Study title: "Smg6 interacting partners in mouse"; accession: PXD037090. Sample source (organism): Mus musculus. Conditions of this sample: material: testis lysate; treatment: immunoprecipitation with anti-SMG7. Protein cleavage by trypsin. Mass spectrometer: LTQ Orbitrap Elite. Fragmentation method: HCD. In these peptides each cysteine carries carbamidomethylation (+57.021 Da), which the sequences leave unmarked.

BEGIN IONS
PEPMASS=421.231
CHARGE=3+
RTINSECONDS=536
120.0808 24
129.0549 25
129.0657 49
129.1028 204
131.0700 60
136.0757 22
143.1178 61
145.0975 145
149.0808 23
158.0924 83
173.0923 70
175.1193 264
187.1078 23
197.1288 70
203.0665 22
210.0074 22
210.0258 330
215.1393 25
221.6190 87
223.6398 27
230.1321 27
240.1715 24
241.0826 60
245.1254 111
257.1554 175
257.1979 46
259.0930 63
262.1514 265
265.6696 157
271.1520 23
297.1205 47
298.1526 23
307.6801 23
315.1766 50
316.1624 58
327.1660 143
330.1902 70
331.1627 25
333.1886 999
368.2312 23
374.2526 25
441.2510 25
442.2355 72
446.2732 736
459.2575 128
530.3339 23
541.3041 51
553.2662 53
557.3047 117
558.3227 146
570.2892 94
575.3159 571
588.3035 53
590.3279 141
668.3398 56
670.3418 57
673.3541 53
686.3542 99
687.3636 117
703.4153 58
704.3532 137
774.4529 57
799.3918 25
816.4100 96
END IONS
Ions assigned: 175.1193 is y(1), 262.1514 is y(2), 333.1886 is y(3), 446.2732 is y(4), 223.6398 is y(4)++, 575.3159 is y(5), 704.3532 is y(6), 257.1979 is b(2), 129.1028 is b(2)++, 459.2575 is b(4), 230.1321 is b(4)++, 558.3227 is b(5), 687.3636 is b(6), 816.4100 is b(7), 158.0924 is y(1)-NH3, 245.1254 is y(2)-NH3, 315.1766 is y(3)-H2O, 316.1624 is y(3)-NH3, 557.3047 is y(5)-H2O, 686.3542 is y(6)-H2O, 240.1715 is b(2)-NH3, 441.2510 is b(4)-H2O, 221.6190 is b(4)-NH3++, 541.3041 is b(5)-NH3, 271.1520 is b(5)-NH3++, 670.3418 is b(6)-NH3, 799.3918 is b(7)-NH3, 530.3339 is a(5), 203.0665 is internal SD, 241.0826 is internal EE-H2O, 259.0930 is internal EE, 331.1627 is internal KSD
Top hit: KKSDVEELASR (99%)
Formula: C52H92N16O20
Cleavages seen: 8 of 10
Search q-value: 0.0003
Protein's organism: Mus musculus
Neutral mass: 1260.671 Da